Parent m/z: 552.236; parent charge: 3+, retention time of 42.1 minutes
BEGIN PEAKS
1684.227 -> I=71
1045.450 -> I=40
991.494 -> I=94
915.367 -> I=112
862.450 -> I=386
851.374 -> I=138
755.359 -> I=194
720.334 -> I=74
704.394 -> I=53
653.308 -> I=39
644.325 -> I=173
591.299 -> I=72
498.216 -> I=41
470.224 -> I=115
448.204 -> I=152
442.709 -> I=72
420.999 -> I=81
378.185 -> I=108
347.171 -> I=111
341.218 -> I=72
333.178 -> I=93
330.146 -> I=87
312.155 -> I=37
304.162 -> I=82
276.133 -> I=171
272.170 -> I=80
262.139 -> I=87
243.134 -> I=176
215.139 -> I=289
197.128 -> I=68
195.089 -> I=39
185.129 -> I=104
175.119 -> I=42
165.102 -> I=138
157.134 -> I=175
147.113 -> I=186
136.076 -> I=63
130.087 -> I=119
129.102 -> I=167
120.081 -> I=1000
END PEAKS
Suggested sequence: IAMTEGHM(ox)DSYMPR
ID confidence: 0.75
Next best: IAMTEGHMDSYM(ox)PR, probability 0.15
The peaks do not settle the modification site.
From protein: Small ribosomal subunit protein mS29 (mRpS29, Q9W253)
Protein positions: 310-323
Organism: Drosophila melanogaster
Peak labels, taking the likeliest candidate:
* 136.076 = immonium Y
* 157.134 = a2
* 175.119 = y1
* 185.129 = b2
* 272.170 = y2
* 653.308 = y5
* 851.374 = y7-CH4SO
* 915.367 = y7
* 1045.450 = y9-CH4SO

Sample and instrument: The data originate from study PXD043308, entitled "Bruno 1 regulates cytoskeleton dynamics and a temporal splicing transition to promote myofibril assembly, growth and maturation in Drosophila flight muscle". Sampled organism(s): Drosophila melanogaster. Dissected flight muscle (30 flies per sample) processed with iST kit (trypsin); peptides separated on 25 cm C18 nanoLC column, 100 min gradient; Q Exactive HF, data-dependent top-10 acquisition, label-free. Experimental condition: material: flight muscle. The digesting enzyme was trypsin. MS instrument: Q Exactive HF | fragmentation: HCD.